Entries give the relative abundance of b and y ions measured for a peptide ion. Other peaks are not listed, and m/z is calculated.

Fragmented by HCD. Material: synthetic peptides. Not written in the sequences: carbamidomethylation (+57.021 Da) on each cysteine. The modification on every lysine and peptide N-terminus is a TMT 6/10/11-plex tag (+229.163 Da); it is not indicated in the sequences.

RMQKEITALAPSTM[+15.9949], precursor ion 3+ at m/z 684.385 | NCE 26
m/z 166.05, Int. 240 y(1)
m/z 267.10, Int. 180 y(2)
m/z 451.19, Int. 400 y(4)
m/z 522.22, Int. 60 y(5)
m/z 566.34, Int. 30 b(5)(2+)
m/z 622.88, Int. 20 b(6)(2+)
m/z 673.40, Int. 30 b(7)(2+)
m/z 708.92, Int. 90 b(8)(2+)
m/z 765.47, Int. 290 b(9)(2+)
m/z 800.98, Int. 1000 b(10)(2+)
m/z 893.03, Int. 150 b(12)(2+)
m/z 943.55, Int. 120 b(13)(2+)

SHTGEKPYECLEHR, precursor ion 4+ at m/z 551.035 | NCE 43
m/z 156.59, Int. 70 y(2)(2+)
m/z 175.12, Int. 900 y(1)
m/z 227.63, Int. 480 b(2)(2+)
m/z 278.16, Int. 260 b(3)(2+)
m/z 306.67, Int. 300 b(4)(2+)
m/z 312.18, Int. 1000 y(2)
m/z 317.20, Int. 550 b(1)
m/z 366.88, Int. 250 b(6)(3+)
m/z 371.19, Int. 380 b(5)(2+)
m/z 441.22, Int. 390 y(3)
m/z 454.26, Int. 680 b(2)
m/z 549.82, Int. 550 b(6)(2+)
m/z 554.30, Int. 290 y(4)
m/z 555.31, Int. 170 b(3)
m/z 612.33, Int. 90 b(4)
m/z 714.34, Int. 520 y(5)
m/z 730.88, Int. 110 y(9)(2+)
m/z 741.37, Int. 220 b(5)
m/z 843.38, Int. 320 y(6)
m/z 1006.44, Int. 160 y(7)
m/z 1103.49, Int. 270 y(8)

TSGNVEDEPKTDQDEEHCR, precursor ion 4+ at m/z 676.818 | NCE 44
m/z 175.12, Int. 120 y(1)
m/z 236.61, Int. 40 y(3)(2+)
m/z 331.22, Int. 100 b(1)
m/z 335.15, Int. 120 y(2)
m/z 418.25, Int. 130 b(2)
m/z 472.21, Int. 170 y(3)
m/z 475.27, Int. 340 b(3)
m/z 589.31, Int. 1000 b(4)
m/z 601.25, Int. 90 y(4)
m/z 688.38, Int. 160 b(5)
m/z 730.29, Int. 180 y(5)
m/z 773.86, Int. 20 y(10)(2+)
m/z 817.43, Int. 60 b(6)
m/z 822.39, Int. 80 y(11)(2+)
m/z 845.32, Int. 70 y(6)
m/z 866.44, Int. 10 b(12)(2+)
m/z 886.91, Int. 10 y(12)(2+)
m/z 932.45, Int. 120 b(7)
m/z 944.42, Int. 10 y(13)(2+)
m/z 973.38, Int. 110 y(7)
m/z 1061.49, Int. 20 b(8)
m/z 1088.41, Int. 30 y(8)
m/z 1158.55, Int. 10 b(9)
m/z 1189.45, Int. 30 y(9)

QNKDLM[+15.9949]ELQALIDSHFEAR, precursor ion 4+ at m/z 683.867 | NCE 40
m/z 120.08, Int. 60 imm F
m/z 175.12, Int. 240 y(1)
m/z 246.16, Int. 390 y(2)
m/z 330.17, Int. 180 y(5)(2+)
m/z 358.23, Int. 90 b(1)
m/z 373.68, Int. 110 y(6)(2+)
m/z 375.20, Int. 110 y(3)
m/z 415.27, Int. 100 b(3)(2+)
m/z 431.20, Int. 80 y(7)(2+)
m/z 472.27, Int. 150 b(2)
m/z 472.78, Int. 930 b(4)(2+)
m/z 487.74, Int. 60 y(8)(2+)
m/z 522.27, Int. 460 y(4)
m/z 529.32, Int. 700 b(5)(2+)
m/z 602.84, Int. 360 b(6)(2+)
m/z 659.33, Int. 220 y(5)
m/z 667.36, Int. 1000 b(7)(2+)
m/z 723.90, Int. 380 b(8)(2+)
m/z 746.36, Int. 740 y(6)
m/z 787.93, Int. 470 b(9)(2+)
m/z 823.45, Int. 250 b(10)(2+)
m/z 861.38, Int. 740 y(7)
m/z 879.99, Int. 40 b(11)(2+)
m/z 944.56, Int. 50 b(4)
m/z 974.47, Int. 550 y(8)
m/z 1057.64, Int. 30 b(5)
m/z 1087.55, Int. 240 y(9)
m/z 1158.59, Int. 230 y(10)
m/z 1286.65, Int. 70 y(11)